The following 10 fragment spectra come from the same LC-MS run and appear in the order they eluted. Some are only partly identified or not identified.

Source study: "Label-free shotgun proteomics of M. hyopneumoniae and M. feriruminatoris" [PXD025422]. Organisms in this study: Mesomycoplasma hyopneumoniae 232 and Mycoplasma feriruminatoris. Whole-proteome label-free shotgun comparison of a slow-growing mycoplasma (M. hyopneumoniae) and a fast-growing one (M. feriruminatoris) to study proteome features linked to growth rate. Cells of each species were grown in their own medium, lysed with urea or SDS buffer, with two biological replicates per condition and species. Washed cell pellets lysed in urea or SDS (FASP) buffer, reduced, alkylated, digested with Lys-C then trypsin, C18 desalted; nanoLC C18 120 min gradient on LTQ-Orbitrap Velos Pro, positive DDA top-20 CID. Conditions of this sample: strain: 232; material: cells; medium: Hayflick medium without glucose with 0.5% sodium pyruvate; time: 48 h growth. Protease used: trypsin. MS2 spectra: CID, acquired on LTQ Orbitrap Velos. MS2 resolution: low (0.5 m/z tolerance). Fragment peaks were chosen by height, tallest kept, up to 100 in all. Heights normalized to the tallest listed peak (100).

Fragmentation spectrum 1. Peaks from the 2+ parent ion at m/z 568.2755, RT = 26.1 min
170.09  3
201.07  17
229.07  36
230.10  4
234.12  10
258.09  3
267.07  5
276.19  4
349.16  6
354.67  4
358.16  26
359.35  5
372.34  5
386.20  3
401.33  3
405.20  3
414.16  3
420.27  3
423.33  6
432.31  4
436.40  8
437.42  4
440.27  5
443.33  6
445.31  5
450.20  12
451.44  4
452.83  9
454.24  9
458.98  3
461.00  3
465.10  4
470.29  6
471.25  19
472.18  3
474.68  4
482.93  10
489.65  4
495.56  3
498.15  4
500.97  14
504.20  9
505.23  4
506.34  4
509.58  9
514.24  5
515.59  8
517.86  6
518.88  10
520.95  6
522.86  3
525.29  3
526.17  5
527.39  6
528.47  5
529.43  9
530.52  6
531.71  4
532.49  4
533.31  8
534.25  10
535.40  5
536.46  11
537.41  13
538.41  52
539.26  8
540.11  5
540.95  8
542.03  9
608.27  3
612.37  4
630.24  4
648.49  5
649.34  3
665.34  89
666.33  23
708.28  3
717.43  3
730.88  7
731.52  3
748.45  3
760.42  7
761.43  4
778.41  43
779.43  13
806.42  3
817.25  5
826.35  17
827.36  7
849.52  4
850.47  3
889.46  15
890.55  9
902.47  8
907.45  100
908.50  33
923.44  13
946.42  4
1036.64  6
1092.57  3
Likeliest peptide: VEELTNTDSK
Confidence: 0.95
Monoisotopic mass: 1134.5404 Da | Backbone bonds with an ion: 7 of 9 | From protein: ATP synthase gamma chain (atpG, Q601Z6) | Neutral mass: 1134.536 Da | Order not shown by the fragments: T5-N6, S9-K10
Peak labels:
907.45	y8
665.34	y6
778.41	y7
229.07	b2
908.50	y8 M+1
358.16	b3
666.33	y6 M+1
471.25	b4
201.07	a2
889.46	y8-18
779.43	y7 M+1
450.20	y4
518.88	y9^2
234.12	y2
454.24	y8^2 or b4-17
890.55	y8-18 M+1
902.47	b8
760.42	y7-18
349.16	y3
443.33	a4
359.35	b3 M+1
472.18	b4 M+1

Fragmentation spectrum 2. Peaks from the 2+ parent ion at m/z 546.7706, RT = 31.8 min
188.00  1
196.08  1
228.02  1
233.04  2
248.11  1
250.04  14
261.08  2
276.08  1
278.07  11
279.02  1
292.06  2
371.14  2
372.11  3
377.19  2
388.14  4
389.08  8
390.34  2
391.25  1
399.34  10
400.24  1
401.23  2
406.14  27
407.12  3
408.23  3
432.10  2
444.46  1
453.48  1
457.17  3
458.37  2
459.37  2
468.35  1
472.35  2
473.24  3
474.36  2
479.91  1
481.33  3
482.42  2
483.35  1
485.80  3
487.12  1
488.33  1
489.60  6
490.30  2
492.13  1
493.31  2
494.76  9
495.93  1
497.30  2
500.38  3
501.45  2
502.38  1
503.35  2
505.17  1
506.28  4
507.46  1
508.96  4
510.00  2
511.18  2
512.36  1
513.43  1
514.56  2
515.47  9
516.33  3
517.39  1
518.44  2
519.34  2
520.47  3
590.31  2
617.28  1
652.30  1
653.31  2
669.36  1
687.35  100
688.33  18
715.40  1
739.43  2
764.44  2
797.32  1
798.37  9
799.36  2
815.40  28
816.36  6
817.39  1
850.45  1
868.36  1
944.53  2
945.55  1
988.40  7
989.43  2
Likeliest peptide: NYQPSNIEK
Confidence: 0.95
Monoisotopic mass: 1091.5247 Da | Backbone bonds with an ion: 2 of 8 | From protein: Uncharacterized protein (CIB43_00299, A0A223M9H2) | Neutral mass: 1091.527 Da | Order not shown by the fragments: N1-Y2, P4-K9
Peak labels:
687.35	y6
815.40	y7
406.14	b3
688.33	y6 M+1
250.04	a2
278.07	b2
399.34	y7-18^2
798.37	y7-17
389.08	b3-17
816.36	y7 M+1
388.14	b3-18
372.11	y3-17
408.23	y7^2
407.12	b3 M+1
371.14	y3-18

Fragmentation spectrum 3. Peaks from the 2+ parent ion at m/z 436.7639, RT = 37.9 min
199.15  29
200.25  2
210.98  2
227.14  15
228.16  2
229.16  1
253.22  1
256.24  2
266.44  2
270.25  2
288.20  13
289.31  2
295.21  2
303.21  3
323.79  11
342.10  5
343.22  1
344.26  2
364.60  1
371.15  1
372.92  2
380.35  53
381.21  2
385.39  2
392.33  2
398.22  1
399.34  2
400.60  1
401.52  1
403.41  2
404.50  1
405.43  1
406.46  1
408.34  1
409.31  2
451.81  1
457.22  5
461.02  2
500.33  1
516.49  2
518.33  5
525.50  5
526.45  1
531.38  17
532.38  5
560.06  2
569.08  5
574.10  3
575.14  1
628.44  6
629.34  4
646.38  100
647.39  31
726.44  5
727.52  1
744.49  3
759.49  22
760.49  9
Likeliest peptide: ILDDLRK
Confidence: 0.85
Not ruled out: none of these, 0.15
Monoisotopic mass: 871.5127 Da | Backbone bonds with an ion: 6 of 6 | From protein: Energy-coupling factor transporter ATP-binding protein EcfA1 (ecfA1, Q601T5) | Neutral mass: 871.513 Da | Order not shown by the fragments: none
Peak labels:
646.38	y5
380.35	y6^2
647.39	y5 M+1
199.15	a2
759.49	y6
531.38	y4
227.14	b2
323.79	y5^2
760.49	y6 M+1
628.44	y5-18
342.10	b3
726.44	b6
532.38	y4 M+1
457.22	b4
303.21	y2
727.52	b6 M+1

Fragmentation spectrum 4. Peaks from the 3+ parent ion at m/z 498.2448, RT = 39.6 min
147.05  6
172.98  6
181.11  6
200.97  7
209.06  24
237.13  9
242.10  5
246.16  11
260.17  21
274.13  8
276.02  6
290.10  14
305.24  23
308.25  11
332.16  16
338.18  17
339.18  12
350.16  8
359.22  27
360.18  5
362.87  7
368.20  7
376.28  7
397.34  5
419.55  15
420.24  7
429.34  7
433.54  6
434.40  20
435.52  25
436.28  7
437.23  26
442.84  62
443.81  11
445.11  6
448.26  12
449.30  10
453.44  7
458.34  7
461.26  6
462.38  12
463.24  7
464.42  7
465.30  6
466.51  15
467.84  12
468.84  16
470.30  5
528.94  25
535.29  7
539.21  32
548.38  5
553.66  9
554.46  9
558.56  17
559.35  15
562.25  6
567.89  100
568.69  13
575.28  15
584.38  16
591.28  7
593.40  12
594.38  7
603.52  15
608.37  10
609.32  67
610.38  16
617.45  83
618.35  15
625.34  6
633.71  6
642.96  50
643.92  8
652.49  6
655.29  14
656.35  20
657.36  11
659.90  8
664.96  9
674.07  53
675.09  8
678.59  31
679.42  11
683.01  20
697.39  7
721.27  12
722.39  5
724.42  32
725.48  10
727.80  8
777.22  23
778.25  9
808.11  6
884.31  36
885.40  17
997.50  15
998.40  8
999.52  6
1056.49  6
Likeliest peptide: no confident match
Neutral mass: 1491.713 Da

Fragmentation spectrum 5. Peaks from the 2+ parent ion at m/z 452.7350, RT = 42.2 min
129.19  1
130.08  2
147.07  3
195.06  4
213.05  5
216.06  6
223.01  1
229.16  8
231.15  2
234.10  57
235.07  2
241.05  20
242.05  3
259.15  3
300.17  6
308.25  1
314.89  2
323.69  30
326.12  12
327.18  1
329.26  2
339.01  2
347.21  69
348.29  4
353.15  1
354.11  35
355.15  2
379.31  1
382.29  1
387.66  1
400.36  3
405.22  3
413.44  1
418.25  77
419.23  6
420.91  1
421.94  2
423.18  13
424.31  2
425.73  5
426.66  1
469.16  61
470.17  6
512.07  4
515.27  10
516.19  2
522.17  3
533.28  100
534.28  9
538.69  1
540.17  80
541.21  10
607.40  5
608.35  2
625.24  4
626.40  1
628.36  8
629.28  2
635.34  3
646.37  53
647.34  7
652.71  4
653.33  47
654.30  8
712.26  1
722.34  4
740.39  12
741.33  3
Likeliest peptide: EELDALSK
Confidence: 0.98
Monoisotopic mass: 903.4549 Da | Backbone bonds with an ion: 6 of 7 | From protein: Phosphoglycerate kinase (pgk, Q7WZ28) | Neutral mass: 903.455 Da | Order not shown by the fragments: none
Peak labels:
533.28	y5
418.25	y4
347.21	y3
469.16	b4-18
234.10	y2
646.37	y6
653.33	b6-18
354.11	b3-18
323.69	y6^2
241.05	b2-18
740.39	b7-18
515.27	y5-18
534.28	y5 M+1
654.30	b6-18 M+1
628.36	y6-18
647.34	y6 M+1
470.17	b4-18 M+1
216.06	y2-18
419.23	y4 M+1
259.15	b2
147.07	y1
741.33	b7-18 M+1
329.26	y3-18
629.28	y6-18 M+1
355.15	b3-18 M+1

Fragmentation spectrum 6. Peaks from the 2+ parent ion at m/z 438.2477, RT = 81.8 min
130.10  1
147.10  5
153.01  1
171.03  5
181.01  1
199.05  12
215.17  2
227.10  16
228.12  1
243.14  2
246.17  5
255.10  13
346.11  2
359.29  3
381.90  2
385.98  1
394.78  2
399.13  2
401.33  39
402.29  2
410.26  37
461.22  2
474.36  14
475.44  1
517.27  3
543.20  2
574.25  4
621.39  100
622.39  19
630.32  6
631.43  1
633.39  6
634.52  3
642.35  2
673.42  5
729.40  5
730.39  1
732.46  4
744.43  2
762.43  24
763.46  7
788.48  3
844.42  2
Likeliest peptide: not identified
Neutral mass: 874.481 Da

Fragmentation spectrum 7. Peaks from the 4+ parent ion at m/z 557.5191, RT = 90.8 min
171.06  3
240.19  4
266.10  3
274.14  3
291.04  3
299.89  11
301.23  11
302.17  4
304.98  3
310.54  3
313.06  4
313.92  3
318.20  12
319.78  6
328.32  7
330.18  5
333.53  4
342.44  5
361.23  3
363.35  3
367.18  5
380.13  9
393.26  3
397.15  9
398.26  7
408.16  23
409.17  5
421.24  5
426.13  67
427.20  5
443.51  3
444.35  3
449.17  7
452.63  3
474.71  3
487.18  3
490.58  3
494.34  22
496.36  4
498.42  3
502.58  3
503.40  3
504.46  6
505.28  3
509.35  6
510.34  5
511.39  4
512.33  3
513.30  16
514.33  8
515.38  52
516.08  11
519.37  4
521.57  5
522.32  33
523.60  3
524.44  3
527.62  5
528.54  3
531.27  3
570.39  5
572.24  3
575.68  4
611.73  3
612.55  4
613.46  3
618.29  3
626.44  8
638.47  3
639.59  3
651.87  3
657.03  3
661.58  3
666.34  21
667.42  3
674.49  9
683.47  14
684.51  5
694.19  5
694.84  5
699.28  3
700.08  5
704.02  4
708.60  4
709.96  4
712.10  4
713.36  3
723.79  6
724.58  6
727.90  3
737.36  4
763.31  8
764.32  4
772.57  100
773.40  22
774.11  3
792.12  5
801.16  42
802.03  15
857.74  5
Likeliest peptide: no peptide assigned
Neutral mass: 2226.047 Da

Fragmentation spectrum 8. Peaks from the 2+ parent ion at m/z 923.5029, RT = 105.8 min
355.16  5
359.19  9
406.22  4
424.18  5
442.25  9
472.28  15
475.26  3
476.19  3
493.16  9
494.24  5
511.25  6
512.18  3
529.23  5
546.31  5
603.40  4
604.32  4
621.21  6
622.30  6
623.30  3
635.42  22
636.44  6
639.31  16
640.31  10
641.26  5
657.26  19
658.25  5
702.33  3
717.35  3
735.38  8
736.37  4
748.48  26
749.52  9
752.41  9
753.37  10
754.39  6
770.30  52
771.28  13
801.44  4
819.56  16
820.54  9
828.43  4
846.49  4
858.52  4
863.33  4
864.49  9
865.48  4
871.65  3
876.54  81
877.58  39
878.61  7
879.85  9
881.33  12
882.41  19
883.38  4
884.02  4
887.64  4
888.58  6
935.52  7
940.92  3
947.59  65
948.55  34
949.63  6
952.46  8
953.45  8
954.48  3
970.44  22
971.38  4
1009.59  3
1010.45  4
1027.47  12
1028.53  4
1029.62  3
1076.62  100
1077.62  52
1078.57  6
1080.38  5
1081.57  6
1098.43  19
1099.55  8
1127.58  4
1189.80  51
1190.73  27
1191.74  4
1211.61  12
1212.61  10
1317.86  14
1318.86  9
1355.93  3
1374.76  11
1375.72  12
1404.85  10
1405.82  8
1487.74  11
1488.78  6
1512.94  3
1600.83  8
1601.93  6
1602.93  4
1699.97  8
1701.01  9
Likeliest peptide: no reliable match
Neutral mass: 1844.991 Da

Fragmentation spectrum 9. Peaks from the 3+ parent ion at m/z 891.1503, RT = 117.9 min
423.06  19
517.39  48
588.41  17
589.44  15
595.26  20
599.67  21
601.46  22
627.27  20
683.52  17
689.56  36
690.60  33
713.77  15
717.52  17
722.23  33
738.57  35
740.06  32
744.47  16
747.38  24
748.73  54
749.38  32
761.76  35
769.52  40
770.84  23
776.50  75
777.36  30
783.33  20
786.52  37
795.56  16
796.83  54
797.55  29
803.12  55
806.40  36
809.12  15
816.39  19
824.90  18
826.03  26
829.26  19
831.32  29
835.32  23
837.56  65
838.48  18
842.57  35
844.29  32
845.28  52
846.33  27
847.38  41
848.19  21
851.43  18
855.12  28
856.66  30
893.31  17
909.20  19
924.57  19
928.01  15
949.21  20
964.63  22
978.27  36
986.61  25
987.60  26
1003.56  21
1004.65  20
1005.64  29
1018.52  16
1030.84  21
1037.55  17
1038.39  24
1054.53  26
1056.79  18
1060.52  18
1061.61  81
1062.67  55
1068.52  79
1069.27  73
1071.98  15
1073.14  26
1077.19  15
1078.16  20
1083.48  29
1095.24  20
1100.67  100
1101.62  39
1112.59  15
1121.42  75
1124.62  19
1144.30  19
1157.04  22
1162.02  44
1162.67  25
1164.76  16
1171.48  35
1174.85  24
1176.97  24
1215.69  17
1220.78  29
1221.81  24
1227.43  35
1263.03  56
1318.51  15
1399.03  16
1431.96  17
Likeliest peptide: no peptide assigned
Neutral mass: 2670.429 Da

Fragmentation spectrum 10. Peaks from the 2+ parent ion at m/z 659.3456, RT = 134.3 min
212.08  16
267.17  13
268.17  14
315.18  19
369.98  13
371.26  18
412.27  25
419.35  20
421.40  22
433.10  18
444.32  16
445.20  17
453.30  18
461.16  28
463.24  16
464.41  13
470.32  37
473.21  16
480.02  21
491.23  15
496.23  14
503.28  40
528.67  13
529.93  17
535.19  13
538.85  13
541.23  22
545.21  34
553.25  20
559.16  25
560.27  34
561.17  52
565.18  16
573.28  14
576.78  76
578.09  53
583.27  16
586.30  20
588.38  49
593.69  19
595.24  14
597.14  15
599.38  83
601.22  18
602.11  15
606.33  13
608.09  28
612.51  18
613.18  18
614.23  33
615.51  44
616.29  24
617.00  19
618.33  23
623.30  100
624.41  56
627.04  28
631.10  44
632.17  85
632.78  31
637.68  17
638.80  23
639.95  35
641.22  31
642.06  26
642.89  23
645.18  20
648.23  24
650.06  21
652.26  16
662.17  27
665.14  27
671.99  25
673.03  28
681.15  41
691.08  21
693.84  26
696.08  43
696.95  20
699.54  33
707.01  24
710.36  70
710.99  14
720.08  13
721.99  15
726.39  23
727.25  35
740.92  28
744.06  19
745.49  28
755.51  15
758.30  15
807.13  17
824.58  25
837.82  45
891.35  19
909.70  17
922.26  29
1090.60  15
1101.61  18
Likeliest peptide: none found
Neutral mass: 1316.677 Da